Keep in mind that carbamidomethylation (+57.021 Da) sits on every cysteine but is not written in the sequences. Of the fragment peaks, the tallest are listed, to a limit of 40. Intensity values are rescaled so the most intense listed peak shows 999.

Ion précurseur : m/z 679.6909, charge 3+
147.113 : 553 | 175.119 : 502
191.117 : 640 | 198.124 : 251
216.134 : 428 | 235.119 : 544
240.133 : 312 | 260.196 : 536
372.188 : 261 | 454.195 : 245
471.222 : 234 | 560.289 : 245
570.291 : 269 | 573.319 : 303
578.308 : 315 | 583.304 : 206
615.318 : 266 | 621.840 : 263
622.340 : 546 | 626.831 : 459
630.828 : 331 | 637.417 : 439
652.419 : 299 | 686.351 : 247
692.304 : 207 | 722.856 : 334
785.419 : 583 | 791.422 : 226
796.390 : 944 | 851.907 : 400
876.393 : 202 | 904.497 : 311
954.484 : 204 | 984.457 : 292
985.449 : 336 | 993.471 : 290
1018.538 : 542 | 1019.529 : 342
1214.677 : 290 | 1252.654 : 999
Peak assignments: 1252.654 = y11 | 785.419 = b8 | 147.113 = y1 | 1018.538 = y9 | 260.196 = y2 | 626.831 = y11^2 | 216.134 = b2 | 1019.529 = b10 | 578.308 = y10^2 | 904.497 = y8 | 615.318 = b6 | 198.124 = b2-H2O | 686.351 = b7 | 791.422 = y7 | 692.304 = internal PHNLDD
Match: SKGDNIAVPHNLDDTTVLK
Chance of being right: 99%
Alternatives: none in contention
Modified residues: none; Elemental formula: C87H145N25O31; Mass error: -1.5 ppm; Matched intensity: 41%; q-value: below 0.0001; From protein: PDZ domain-containing protein (DPMN_000732, A0A9D4MK47); Residues: 119-137; Protein's organism: Dreissena polymorpha; Measured neutral mass: 2036.051 Da

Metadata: This sample is of Dreissena polymorpha origin. Cleaved with trypsin. MS instrument: Q Exactive HF.